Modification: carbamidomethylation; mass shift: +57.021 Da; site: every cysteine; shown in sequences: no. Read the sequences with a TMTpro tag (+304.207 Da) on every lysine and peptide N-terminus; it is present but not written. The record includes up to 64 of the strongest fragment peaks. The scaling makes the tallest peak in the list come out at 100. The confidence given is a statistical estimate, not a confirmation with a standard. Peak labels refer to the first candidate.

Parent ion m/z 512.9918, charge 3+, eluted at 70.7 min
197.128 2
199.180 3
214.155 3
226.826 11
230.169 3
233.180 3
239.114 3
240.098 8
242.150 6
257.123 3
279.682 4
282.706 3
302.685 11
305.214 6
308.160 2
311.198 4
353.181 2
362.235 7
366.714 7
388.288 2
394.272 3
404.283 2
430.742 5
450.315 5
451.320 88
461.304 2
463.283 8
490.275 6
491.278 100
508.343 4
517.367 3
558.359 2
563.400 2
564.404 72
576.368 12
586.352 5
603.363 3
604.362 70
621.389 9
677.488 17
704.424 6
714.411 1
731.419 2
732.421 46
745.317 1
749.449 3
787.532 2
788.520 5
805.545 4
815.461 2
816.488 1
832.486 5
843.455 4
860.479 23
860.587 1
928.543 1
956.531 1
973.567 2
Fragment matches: 451.32 (y1); 564.40 (y2); 282.71 (y2²⁺); 677.49 (y3); 805.55 (y4); 362.24 (b1); 491.28 (b2); 604.36 (b3); 732.42 (b4); 860.48 (b5); 973.57 (b6); 787.53 (y4-H2O); 788.52 (y4-NH3); 586.35 (b3-H2O); 714.41 (b4-H2O); 843.46 (b5-NH3); 956.53 (b6-NH3); 463.28 (a2); 576.37 (a3); 704.42 (a4); 832.49 (a5); 214.16 (int. LQ-CO); 242.15 (int. LQ); 257.12 (int. QQ); 305.21 (whole tag)
First choice: GELQQLIK (firm, 99%)
Modified residues: only the fixed ones | Theoretical neutral mass: 1535.9532 Da | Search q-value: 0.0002 | Neutral mass: 1535.954 Da | Order not shown by the fragments: none

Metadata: Protein digestion was performed with trypsin. Spectra were acquired on Orbitrap Fusion Lumos.